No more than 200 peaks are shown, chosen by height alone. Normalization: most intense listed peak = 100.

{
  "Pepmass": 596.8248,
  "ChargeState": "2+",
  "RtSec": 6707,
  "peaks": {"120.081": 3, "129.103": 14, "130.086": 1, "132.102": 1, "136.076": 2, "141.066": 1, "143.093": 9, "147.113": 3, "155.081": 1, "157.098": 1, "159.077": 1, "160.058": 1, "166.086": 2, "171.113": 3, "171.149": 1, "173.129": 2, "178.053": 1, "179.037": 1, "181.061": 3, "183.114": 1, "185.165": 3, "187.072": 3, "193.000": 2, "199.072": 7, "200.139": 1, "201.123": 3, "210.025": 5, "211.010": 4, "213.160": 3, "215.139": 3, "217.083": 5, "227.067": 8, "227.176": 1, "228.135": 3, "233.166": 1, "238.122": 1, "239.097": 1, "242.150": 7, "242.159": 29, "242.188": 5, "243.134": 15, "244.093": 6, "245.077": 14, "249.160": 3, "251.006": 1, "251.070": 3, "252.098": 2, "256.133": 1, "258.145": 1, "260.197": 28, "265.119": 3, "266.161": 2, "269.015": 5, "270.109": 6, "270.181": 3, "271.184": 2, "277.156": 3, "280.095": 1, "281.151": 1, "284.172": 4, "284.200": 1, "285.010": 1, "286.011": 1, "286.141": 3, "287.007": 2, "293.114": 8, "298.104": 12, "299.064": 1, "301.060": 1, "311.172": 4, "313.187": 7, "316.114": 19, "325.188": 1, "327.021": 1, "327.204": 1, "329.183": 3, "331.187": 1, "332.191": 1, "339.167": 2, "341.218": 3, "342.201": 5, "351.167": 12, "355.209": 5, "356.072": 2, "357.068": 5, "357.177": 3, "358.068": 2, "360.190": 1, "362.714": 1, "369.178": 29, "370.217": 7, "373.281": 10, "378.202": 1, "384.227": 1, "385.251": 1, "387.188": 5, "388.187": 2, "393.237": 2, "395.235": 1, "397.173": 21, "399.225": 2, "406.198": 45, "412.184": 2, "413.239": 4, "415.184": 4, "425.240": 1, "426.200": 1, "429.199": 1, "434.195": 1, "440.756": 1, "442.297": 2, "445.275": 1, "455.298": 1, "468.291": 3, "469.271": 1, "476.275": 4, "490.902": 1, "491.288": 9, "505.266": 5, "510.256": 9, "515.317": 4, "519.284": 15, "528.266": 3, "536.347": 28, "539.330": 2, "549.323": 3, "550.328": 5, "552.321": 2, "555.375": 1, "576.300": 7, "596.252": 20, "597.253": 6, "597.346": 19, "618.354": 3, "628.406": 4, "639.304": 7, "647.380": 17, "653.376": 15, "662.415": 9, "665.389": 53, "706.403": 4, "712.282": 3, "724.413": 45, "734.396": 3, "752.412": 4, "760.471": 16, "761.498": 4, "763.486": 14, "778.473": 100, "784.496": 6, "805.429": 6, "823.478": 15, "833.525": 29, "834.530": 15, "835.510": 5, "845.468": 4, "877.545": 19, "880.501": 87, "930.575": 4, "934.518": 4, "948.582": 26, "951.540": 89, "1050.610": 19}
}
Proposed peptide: EDAVLEYLKI
Assignment confidence: 0.99
PTMs: none | Chemical formula: C55H89N11O18 | Explained intensity: 39% | Backbone bonds with an ion: 8 of 9 | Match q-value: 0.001 | From protein: Moesin (MSN, P26038) | Species: Homo sapiens | Measured neutral mass: 1191.635 Da | Peptide ends: one end was not made by the enzyme | Order not shown by the fragments: E1-D2
Labelled peaks: 132.102 = y(1); 136.076 = imm(Y); 217.083 = a(2); 227.067 = b(2)-H2O; 242.188 = y(2)-H2O; 245.077 = b(2); 260.197 = y(2); 284.200 = internal-AVL; 286.141 = internal-DAV; 298.104 = b(3)-H2O; 316.114 = b(3); 342.201 = internal-VLE; 373.281 = y(3); 387.188 = a(4); 388.187 = internal-LEY-H2O; 397.173 = b(4)-H2O; 399.225 = internal-DAVL; 406.198 = internal-LEY; 413.239 = internal-AVLE; 415.184 = b(4); 505.266 = internal-VLEY; 510.256 = b(5)-H2O; 519.284 = internal-LEYL; 528.266 = b(5); 536.347 = y(4); 639.304 = b(6)-H2O; 647.380 = y(5)-H2O; 665.389 = y(5); 760.471 = y(6)-H2O; 778.473 = y(6); 877.545 = y(7); 930.575 = y(8)-H2O; 948.582 = y(8)

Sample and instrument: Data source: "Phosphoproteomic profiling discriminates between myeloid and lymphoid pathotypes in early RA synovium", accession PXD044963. Sample from Homo sapiens. Frozen synovial tissue homogenised in 8 M urea with phosphatase inhibitors; 25 µg protein reduced, alkylated, trypsin digested; TiO2 phosphopeptide enrichment for phospho fraction; nanoLC (120 min gradient) on Q Exactive Plus, DDA top15, label-free. Peptides were generated by digestion with trypsin.